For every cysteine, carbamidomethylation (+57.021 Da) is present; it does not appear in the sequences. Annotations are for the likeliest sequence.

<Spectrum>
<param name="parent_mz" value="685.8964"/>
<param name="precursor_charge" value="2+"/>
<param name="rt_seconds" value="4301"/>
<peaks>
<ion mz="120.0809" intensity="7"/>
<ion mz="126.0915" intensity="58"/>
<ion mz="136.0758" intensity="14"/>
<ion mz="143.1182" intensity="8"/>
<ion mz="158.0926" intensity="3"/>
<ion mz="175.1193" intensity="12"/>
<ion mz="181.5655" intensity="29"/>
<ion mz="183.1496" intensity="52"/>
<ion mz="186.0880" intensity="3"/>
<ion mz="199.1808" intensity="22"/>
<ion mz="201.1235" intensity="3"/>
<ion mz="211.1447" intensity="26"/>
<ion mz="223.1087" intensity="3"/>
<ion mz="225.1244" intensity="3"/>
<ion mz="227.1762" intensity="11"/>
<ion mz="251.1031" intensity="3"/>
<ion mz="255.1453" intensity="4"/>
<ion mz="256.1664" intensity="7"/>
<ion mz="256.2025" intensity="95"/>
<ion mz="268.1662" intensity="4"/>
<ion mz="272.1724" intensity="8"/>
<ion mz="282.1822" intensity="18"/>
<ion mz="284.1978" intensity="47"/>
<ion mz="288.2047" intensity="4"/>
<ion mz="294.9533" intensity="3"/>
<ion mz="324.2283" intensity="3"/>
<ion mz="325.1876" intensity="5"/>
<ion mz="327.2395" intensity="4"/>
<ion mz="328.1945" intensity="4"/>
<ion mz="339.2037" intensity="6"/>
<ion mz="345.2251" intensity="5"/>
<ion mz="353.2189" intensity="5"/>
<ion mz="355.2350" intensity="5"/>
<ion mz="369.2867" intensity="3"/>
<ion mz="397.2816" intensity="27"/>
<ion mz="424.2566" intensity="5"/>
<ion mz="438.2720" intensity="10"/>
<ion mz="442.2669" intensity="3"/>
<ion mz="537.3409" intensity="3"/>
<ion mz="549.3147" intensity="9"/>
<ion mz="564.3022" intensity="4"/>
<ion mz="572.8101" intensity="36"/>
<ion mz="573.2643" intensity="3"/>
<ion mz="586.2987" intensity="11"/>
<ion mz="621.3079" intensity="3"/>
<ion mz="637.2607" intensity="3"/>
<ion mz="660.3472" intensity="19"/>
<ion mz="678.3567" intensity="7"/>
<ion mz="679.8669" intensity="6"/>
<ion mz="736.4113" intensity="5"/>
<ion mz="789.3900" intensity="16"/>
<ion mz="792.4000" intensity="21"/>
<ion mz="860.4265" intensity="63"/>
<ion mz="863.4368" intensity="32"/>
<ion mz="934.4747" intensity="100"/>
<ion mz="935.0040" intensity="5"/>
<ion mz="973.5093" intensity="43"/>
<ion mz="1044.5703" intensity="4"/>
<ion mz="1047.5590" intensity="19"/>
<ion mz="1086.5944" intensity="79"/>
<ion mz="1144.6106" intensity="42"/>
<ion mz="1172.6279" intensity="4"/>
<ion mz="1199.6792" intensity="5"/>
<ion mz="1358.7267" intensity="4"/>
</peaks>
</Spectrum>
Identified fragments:
ion	m/z
y1+ +R	175.12
y2+ +L	288.20
y4+ +FN	549.31
y5+ +E	678.36
y6+ +N	792.40
y7+ +A	863.44
y8+ +A	934.47
y9+ +I	1047.56
y10+ +P	1144.61
y10++	572.81
b2+ +LL	227.18
b3+ +P	324.23
y1-NH3+	158.09
y5-H2O+	660.35
a2+	199.18
IAA internal	256.17
PIA internal	282.18
PIAA internal	353.22
imm. F	120.08
Call: LLPIAANEFNLR
P(correct): 99%
Close rivals: none found
PTMs: none
Monoisotopic mass: 1369.7718 Da
Error: +4.7 ppm
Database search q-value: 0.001
Protein: Glutamine--fructose-6-phosphate aminotransferase [isomerizing] (GFA1, P14742)
Species: Saccharomyces cerevisiae
Measured neutral mass: 1369.778 Da

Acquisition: The specimen is from Saccharomyces cerevisiae. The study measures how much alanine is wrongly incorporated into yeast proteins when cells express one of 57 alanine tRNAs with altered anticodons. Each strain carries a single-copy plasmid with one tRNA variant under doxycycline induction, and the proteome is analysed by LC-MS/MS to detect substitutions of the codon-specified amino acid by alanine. The sample: material: cells; medium: medium lacking leucine and uracil. The digest was prepared with trypsin. The instrument in this experiment was Orbitrap Eclipse; ions were fragmented by HCD.